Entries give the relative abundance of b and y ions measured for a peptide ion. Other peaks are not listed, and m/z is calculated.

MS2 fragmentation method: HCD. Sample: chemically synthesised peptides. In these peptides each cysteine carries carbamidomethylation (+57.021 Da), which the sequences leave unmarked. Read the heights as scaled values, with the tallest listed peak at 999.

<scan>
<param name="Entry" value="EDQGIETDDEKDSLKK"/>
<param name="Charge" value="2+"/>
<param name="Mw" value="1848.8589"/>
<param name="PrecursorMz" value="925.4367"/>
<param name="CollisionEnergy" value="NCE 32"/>
<mz>1477.738 1420.717 1307.633 1178.590 1077.542 962.515 847.488 803.402 739.373 718.446 654.320 590.351 543.241 475.324 430.157 373.135 275.208 245.077 147.113</mz>
<intensity>390 160 999 679 280 240 260 170 240 120 80 140 210 220 470 80 220 110 160</intensity>
<ion>"y13" "y12" "y11" "y10" "y9" "y8" "y7" "y14^2" "y13^2" "y6" "y11^2" "y5" "b5" "y4" "b4" "b3" "y2" "b2" "y1"</ion>
</scan>

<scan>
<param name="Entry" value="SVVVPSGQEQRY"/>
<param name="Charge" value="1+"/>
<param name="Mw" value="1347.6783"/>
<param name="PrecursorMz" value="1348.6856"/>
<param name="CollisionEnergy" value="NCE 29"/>
<mz>1167.612 1162.585 1063.517 964.448 883.452 780.363 723.342 595.283 466.241 385.245 338.182 286.176 187.108</mz>
<intensity>421 78 140 281 78 109 62 47 999 62 78 234 78</intensity>
<ion>"b11" "y10" "y9" "y8" "b9" "y6" "y5" "y4" "y3" "b4" "y2" "b3" "b2"</ion>
</scan>

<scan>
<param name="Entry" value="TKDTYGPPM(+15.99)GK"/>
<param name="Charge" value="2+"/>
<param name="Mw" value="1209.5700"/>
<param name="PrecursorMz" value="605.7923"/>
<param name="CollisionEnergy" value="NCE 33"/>
<mz>1064.472 1007.450 981.435 866.408 765.360 763.362 666.309 609.288 602.297 555.268 545.275 448.222 446.225 351.170 345.177 230.150 204.134 147.113</mz>
<intensity>20 30 999 360 390 20 90 120 919 250 619 140 140 70 360 549 180 40</intensity>
<ion>"b10" "b9" "y9" "y8" "y7" "b7" "b6" "b5" "y6" "y10^2" "y5" "y4" "b4" "y3" "b3" "b2" "y2" "y1"</ion>
</scan>

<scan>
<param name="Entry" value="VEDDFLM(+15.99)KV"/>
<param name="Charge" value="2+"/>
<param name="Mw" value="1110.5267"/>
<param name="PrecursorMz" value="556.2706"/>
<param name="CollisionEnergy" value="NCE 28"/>
<mz>1012.466 994.455 883.423 866.360 768.396 719.325 653.369 606.241 506.736 506.301 497.731 459.172 393.217 344.145 246.181 229.118 118.086</mz>
<intensity>519 120 999 40 140 30 150 30 30 150 20 50 210 70 180 579 20</intensity>
<ion>"y8" "b8" "y7" "b7" "y6" "b6" "y5" "b5" "y8^2" "y4" "b8^2" "b4" "y3" "b3" "y2" "b2" "y1"</ion>
</scan>

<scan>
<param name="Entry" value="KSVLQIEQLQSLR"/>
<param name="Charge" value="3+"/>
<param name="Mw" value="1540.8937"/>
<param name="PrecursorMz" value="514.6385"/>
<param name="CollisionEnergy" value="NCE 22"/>
<mz>1039.615 986.563 926.531 873.479 798.472 744.436 669.429 627.856 616.378 614.356 584.340 557.814 556.345 520.311 503.294 493.785 463.769 437.243 428.287 399.740 375.235 372.722 335.218 315.203 308.692 288.203 278.676 252.150 175.119</mz>
<intensity>50 30 320 130 210 430 360 20 490 20 60 40 490 170 999 90 280 80 150 230 430 100 70 60 130 50 120 60 60</intensity>
<ion>"b9" "y8" "b8" "y7" "b7" "y6" "b6" "b11^2" "y5" "y10^2" "b10^2" "y9^2" "b5" "b9^2" "y4" "y8^2" "b8^2" "y7^2" "b4" "b7^2" "y3" "y6^2" "b6^2" "b3" "y5^2" "y2" "b5^2" "y4^2" "y1"</ion>
</scan>

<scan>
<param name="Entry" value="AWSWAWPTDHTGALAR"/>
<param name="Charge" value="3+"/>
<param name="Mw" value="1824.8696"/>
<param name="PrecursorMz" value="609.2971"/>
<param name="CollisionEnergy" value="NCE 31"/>
<mz>1295.649 1224.612 1038.533 941.480 840.432 784.884 741.368 725.405 648.328 612.810 588.346 531.235 519.770 487.299 471.244 430.277 420.720 363.206 345.156 258.124 246.156 175.119</mz>
<intensity>40 50 799 90 80 130 80 190 120 400 120 60 999 170 80 10 20 50 450 539 20 100</intensity>
<ion>"y12" "y11" "y10" "y9" "y8" "y14^2" "y13^2" "y7" "y12^2" "y11^2" "y6" "b4" "y10^2" "y5" "y9^2" "y4" "y8^2" "y7^2" "b3" "b2" "y2" "y1"</ion>
</scan>

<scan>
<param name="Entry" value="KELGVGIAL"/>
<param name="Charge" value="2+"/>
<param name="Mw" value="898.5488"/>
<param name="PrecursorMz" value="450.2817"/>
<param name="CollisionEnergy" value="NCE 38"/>
<mz>768.461 697.424 584.340 527.319 428.250 371.229 258.145 203.139 132.102</mz>
<intensity>30 180 450 90 150 130 110 549 999</intensity>
<ion>"b8" "b7" "b6" "b5" "b4" "b3" "b2" "y2" "y1"</ion>
</scan>

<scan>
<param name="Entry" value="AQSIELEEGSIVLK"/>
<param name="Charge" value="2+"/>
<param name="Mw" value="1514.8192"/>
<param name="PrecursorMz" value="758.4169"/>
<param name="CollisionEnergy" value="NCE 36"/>
<mz>1316.731 1256.637 1229.699 1116.615 987.572 874.488 745.445 616.403 559.381 472.349 359.265 287.135 260.197 200.103 147.113</mz>
<intensity>290 40 130 400 370 310 260 350 120 110 360 509 360 999 320</intensity>
<ion>"y12" "b12" "y11" "y10" "y9" "y8" "y7" "y6" "y5" "y4" "y3" "b3" "y2" "b2" "y1"</ion>
</scan>